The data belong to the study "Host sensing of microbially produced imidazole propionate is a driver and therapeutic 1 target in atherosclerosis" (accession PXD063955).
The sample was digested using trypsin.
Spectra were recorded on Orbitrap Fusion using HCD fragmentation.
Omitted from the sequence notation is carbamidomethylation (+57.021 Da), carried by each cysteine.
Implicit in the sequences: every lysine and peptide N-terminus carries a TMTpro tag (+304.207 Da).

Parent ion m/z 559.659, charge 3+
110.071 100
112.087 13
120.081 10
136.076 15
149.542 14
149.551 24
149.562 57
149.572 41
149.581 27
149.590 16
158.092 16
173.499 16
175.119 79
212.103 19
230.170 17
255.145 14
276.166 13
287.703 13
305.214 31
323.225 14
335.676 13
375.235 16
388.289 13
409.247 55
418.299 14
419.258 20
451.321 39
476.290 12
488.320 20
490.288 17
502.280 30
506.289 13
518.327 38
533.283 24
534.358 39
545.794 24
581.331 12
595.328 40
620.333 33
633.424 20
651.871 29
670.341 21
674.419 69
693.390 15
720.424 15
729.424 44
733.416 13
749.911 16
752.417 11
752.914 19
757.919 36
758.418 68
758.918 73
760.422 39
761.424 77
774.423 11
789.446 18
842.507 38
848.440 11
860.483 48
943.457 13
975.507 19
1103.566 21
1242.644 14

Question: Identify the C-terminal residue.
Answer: R = arginine.

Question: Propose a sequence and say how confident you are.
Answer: IRQDADSVITVR
Confidence in the match: 0.99

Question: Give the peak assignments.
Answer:
m/z 175.12: y1 +R
m/z 375.24: y3 +TV
m/z 488.32: y4 +I
m/z 674.42: y6 +SV
m/z 789.45: y7 +D
m/z 860.48: y8 +A
m/z 975.51: y9 +D
m/z 1103.57: y10 +Q
m/z 418.30: b1 +I
m/z 287.70: b2^2 +R
m/z 409.25: b4^2 +QD
m/z 502.28: b6^2 +AD
m/z 545.79: b7^2 +S
m/z 595.33: b8^2 +V
m/z 651.87: b9^2 +I
m/z 158.09: y1-NH3
m/z 1242.64: y11-NH3
m/z 693.39: b10-H2O^2
m/z 112.09: imm. R-NH3
m/z 305.21: intact tag

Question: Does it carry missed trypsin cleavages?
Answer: Count: 1. Location: after R2.

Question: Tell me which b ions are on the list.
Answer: b1, b2, b4, b6, b7, b8 and b9.